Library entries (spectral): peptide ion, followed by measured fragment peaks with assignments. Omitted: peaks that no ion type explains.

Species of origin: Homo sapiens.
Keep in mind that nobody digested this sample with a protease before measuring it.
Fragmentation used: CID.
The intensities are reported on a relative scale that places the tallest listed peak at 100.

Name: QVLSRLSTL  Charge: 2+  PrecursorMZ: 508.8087
```
789.481;100 (y7)
676.397;76 (y6)
784.466;46 (b7)
341.217;34 (b3)
200.139;26 (a2)
228.134;23 (b2)
233.149;23 (y2)
443.259;17 (b8 2+)
434.254;13 (b8-H2O 2+)
885.514;9 (b8)
584.349;7 (b5)
589.365;5 (y5)
433.265;4 (y4)
395.244;2 (y7 2+)
868.487;2 (b8-NH3)
428.251;2 (b4)
215.139;2 (y2-H2O)
658.384;1 (y6-H2O)
```
Confidence: 99%

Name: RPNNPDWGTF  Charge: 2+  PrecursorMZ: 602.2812
```
519.740;100 (b9 2+)
880.405;59 (b7)
694.326;50 (b6)
482.246;27 (b4)
1038.474;23 (b9)
722.314;21 (y6)
511.230;20 (b9-NH3 2+)
937.425;20 (b8)
510.735;19 (b9-H2O 2+)
306.144;15 (y3-H2O)
492.224;14 (y4-H2O)
510.234;12 (y4)
704.301;7 (y6-H2O)
254.161;6 (b2)
267.133;6 (y2)
324.154;5 (y3)
249.123;5 (y2-H2O)
469.216;4 (b8 2+)
950.402;4 (y8)
440.706;3 (b7 2+)
1020.460;3 (b9-H2O)
932.390;2 (y8-H2O)
345.155;2 (internal WGT)
368.203;2 (b3)
863.383;2 (b7-NH3)
836.360;2 (y7)
538.226;2 (internal PNNPD)
460.211;1 (b8-H2O 2+)
399.165;1 (internal PDW)
557.233;1 (internal PDWGT)
```
Confidence: 99%

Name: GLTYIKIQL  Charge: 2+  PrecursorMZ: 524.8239
```
614.424;100 (y5)
439.771;82 (y7 2+)
430.766;56 (y7-H2O 2+)
450.268;53 (b8-H2O 2+)
917.551;52 (b8)
777.487;47 (y6)
878.531;41 (y7)
417.212;38 (b4-H2O)
501.340;29 (y4)
548.310;24 (b5)
272.161;22 (b3)
```
Confidence: 99%

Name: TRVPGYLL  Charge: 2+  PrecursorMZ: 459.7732
```
394.227;100 (b7 2+)
787.447;49 (b7)
674.363;28 (b6)
562.324;19 (y5)
357.225;16 (b3)
245.186;13 (y2)
385.220;3 (b7-H2O 2+)
661.393;3 (y6)
337.684;3 (b6 2+)
258.156;2 (b2)
132.102;2 (y1)
```
Confidence: 99%

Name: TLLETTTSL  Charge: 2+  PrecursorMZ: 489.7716
```
219.134;100 (y2)
522.277;96 (y5)
457.265;81 (b4)
421.229;65 (y4)
558.314;59 (b5)
847.443;57 (b8)
659.362;35 (b6)
829.431;33 (b8-H2O)
760.408;29 (b7)
320.181;27 (y3)
651.319;22 (y6)
742.398;20 (b7-H2O)
201.122;16 (y2-H2O)
187.143;15 (a2)
764.403;14 (y7)
328.222;14 (b3)
641.350;12 (b6-H2O)
540.302;10 (b5-H2O)
504.267;10 (y5-H2O)
```
Confidence: 99%